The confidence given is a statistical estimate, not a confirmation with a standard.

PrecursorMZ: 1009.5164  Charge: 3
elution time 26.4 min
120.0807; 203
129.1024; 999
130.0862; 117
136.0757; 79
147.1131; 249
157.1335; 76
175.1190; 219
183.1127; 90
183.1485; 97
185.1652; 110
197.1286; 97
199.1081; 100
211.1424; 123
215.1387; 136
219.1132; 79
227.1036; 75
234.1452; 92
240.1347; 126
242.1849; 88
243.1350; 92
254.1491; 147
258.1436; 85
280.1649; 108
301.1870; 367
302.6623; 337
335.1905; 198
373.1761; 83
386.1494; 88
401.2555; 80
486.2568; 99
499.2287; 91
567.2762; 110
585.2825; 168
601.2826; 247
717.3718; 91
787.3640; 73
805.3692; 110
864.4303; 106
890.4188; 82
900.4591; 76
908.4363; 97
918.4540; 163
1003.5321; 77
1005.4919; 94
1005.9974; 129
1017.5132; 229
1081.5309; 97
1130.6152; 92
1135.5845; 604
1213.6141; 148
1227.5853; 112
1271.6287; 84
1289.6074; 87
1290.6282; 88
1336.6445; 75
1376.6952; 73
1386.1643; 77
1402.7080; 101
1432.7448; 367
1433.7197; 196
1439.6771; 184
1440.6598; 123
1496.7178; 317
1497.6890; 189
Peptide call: KEDIDGFLVGGASLKGPDFATIC[Carbamidomethyl]NSVTSK
Match confidence: 0.99
Competing matches: none found
Modified residues: carbamidomethylation on C23
Formula: C132H212N34O45S
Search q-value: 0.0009
Source protein: Triosephosphate isomerase (LOC100829343, I1IS83)
Position in protein: 270-298
Species: Brachypodium distachyon
Observed mass: 3025.527 Da
Residues whose order the peaks leave open: K1-E2, G6-F7, G10-L14, P17-D18, F19-T21, I22-V26
Fragment assignments:
120.0807; 203 F immonium
129.1024; 999 y1-18
130.0862; 117 y1-17
136.0757; 79 ?
147.1131; 249 y1
157.1335; 76 ?
175.1190; 219 ?
183.1127; 90 ?
183.1485; 97 ?
185.1652; 110 ?
197.1286; 97 ?
199.1081; 100 ?
211.1424; 123 ?
215.1387; 136 ?
219.1132; 79 ?
227.1036; 75 ?
234.1452; 92 y2
240.1347; 126 b2-18
242.1849; 88 ?
243.1350; 92 ?
254.1491; 147 ?
258.1436; 85 b2
280.1649; 108 ?
301.1870; 367 ?
302.6623; 337 ?
335.1905; 198 y3
373.1761; 83 b3
386.1494; 88 ?
401.2555; 80 ?
486.2568; 99 b4
499.2287; 91 ?
567.2762; 110 ?
585.2825; 168 ?
601.2826; 247 b5
717.3718; 91 ?
787.3640; 73 b7-18
805.3692; 110 b7
864.4303; 106 ?
890.4188; 82 ?
900.4591; 76 b18^2+
908.4363; 97 y8
918.4540; 163 b8
1003.5321; 77 ?
1005.4919; 94 y20^2+
1005.9974; 129 y20^2+ 13C
1017.5132; 229 b9
1081.5309; 97 ?
1130.6152; 92 ?
1135.5845; 604 ?
1213.6141; 148 y24^2+
1227.5853; 112 y11
1271.6287; 84 b13-18
1289.6074; 87 ?
1290.6282; 88 ?
1336.6445; 75 ?
1376.6952; 73 y27-17^2+
1386.1643; 77 ?
1402.7080; 101 b14
1432.7448; 367 ?
1433.7197; 196 ?
1439.6771; 184 y13
1440.6598; 123 ?
1496.7178; 317 y14
1497.6890; 189 ?

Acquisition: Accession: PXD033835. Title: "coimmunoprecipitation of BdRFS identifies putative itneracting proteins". The analysed material came from Brachypodium distachyon. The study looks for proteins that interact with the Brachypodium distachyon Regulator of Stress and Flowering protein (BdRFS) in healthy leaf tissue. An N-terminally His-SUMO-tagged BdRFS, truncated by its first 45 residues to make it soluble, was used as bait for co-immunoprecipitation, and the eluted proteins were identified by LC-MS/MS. Conditions of this sample: material: leaf; health: healthy; extract: co-immunoprecipitation eluate, in-gel trypsin digest. The proteins had been digested by trypsin. Spectra were recorded on Q Exactive HF using HCD fragmentation.